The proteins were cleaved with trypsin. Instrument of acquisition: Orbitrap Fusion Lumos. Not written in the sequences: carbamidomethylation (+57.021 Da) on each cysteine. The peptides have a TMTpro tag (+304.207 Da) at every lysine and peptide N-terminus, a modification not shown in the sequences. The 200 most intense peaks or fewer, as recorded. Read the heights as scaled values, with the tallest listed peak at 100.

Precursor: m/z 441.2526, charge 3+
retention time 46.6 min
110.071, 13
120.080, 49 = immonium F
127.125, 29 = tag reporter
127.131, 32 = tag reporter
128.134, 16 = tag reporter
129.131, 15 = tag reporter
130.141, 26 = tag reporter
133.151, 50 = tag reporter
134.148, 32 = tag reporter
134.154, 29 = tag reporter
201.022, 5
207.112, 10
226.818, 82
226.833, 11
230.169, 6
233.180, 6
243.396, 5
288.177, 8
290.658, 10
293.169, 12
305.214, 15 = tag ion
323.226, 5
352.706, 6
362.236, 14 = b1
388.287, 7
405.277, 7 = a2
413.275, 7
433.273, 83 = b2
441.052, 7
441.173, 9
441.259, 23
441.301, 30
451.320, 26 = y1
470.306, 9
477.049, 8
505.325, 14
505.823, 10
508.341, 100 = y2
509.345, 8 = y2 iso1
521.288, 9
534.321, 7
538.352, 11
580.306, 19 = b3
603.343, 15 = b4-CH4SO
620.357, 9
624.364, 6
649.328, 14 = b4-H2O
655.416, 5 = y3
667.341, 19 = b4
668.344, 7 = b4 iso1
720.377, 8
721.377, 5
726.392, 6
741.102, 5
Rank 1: GAM(ox)SFGK (prob. 99%)
Molecular formula: C46[13C]14H98N10[15N]4O16S
Theoretical neutral mass: 1320.7357 Da
Bond coverage: 6 of 6
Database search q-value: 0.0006
Neutral mass: 1320.736 Da
Order taken from the database: none